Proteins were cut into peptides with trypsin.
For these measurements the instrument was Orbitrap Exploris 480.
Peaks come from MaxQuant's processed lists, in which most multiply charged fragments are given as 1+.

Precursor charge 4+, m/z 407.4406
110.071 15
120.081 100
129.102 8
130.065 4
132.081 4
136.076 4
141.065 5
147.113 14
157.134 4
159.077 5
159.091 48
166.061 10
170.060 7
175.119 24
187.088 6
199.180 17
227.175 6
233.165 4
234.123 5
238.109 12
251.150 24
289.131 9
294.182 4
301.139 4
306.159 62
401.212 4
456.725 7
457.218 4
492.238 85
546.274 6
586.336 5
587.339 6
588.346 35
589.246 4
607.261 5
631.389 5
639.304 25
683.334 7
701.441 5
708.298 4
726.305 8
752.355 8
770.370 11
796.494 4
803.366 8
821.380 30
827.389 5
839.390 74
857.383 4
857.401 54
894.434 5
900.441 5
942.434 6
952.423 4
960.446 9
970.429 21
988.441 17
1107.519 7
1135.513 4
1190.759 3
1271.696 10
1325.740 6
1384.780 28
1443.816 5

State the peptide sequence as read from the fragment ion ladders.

The neutral mass calculated from the precursor m/z 407.4406 and charge 4+ is 1625.733 Da.

y series, reading in from the C-terminus, initial value water plus a proton (19.018):
y1 175.119: +156.101 = R
y2 306.159: +131.040 = M
y3 492.238: +186.079 = W
y4 639.304: +147.066 = F
y6 857.383: +218.079 = a gap that may be A + M(+15.99), or M + S (this step gives no order)
From: last y ion; to: whole peptide (MH+); difference: 769.36 = a gap, not read here

Reading the b ions from the N-terminus, with a proton (1.007) as the start:
b2 251.150: +250.143 = a gap that may be H + L/I (this step gives no order)
b ion 546.274: +295.124 = a gap, not read here
b ion 683.334: +137.060 = H
b ion 770.370: +87.036 = S
b ion 857.401: +87.031 = S
b ion 988.441: +131.040 = M
b ion 1135.513: +147.072 = F
From the final b ion to the full peptide (MH+, water subtracted): 473.22 = a gap, not read here

These singly charged ions give only part of the sequence: {250.143}{295.124}HSSMFWMR.

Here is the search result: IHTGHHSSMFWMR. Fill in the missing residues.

IH accounts for the 250.143 gap (calc. 250.143).
TGH accounts for the 295.124 gap (calc. 295.128).
Whole peptide: calculated 1625.734 Da, measured 1625.733.

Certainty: 0.99
Labelled peaks: H immonium at 110.071, F immonium at 120.081, int TG-H2O at 141.065, int TG at 159.077, W immonium at 159.091, y1+ at 175.119, y3-NH3++ at 238.109, b2+ at 251.150, y2-NH3+ at 289.131, y2+ at 306.159, y3+ at 492.238, b5+ at 546.274, y4+ at 639.304, b6+ at 683.334, b7-H2O+ at 752.355, b7+ at 770.370, b8-H2O+ at 839.390, y6+ at 857.383, b8+ at 857.401, a9+ at 960.446, b9-H2O+ at 970.429, b9+ at 988.441, a10+ at 1107.519, b10+ at 1135.513